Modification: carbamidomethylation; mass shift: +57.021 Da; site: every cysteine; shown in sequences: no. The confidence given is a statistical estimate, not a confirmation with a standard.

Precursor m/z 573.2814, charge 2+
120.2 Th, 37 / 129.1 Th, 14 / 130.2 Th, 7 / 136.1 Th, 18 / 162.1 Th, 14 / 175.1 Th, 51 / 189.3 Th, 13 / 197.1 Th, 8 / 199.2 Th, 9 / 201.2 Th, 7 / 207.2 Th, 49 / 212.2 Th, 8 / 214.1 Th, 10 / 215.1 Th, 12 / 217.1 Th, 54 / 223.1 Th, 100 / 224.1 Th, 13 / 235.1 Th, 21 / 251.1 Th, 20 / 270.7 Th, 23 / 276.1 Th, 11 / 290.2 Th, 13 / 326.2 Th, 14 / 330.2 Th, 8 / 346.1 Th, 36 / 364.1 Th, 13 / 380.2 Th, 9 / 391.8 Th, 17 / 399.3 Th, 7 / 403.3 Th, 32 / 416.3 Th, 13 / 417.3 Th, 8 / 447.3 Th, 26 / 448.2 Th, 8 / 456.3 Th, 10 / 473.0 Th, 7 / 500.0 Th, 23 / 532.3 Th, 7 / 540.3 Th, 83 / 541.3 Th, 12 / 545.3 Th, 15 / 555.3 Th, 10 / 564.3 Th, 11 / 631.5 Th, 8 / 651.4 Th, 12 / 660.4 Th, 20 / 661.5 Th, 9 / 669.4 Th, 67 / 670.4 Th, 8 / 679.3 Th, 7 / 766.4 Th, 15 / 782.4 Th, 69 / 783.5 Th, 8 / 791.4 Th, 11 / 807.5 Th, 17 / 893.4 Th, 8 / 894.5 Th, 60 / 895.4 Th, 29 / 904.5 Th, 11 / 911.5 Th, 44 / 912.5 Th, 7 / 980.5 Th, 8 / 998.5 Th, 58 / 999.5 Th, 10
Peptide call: FSELEHLDR
Estimated probability: 99%
Modified residues: none
Calculated mass: 1144.5513 Da
Matched intensity: 61%
Bonds covered: 8 of 8
Protein match: TGF-beta receptor type-2 (TGFBR2, P37173)
Protein positions: 538-546
Order taken from the database: none
Interpreted peaks:
y1	175.1
a2	207.2
b2-H2O	217.1
b2	235.1
y4 2+	270.7
y2	290.2
b3-H2O	346.1
b3	364.1
y6 2+	391.8
y3	403.3
y7 2+	456.3
y8 2+	500.0
y4	540.3
y4 iso1	541.3
p-H2O 2+	564.3
y5-H2O	651.4
y5	669.4
y5 iso1	670.4
y6	782.4
y6 iso1	783.5
y7-H2O	893.4
y7-NH3	894.5
y7-NH3 iso1	895.4
y7	911.5
y7 iso1	912.5
y8-H2O	980.5
y8	998.5
y8 iso1	999.5

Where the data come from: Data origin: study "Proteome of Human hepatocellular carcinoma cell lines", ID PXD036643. Sample from Homo sapiens. Proteomic profiling of nine commonly used hepatocellular carcinoma cell lines, with each cell line's digest fractionated by high-pH reversed-phase chromatography into six fractions and analysed by data-dependent LC-MS/MS. The aim is a proteome overview of the cell lines and a spectral library for DIA quantification. The runs here are the six fractions of one replicate of the HCCLM3 cell line. The sample: run type: fraction series; strain: HCCLM3; material: cultured cells; health: hepatocellular carcinoma; medium: DMEM with 10% fetal bovine serum; extract: whole-cell lysate tryptic peptides, high-pH reversed-phase fractionated; fraction: 2. Cleaved with trypsin. The spectra come from Q Exactive HF, and fragmentation was by HCD. Expect fragment mass errors of up to 0.5 m/z.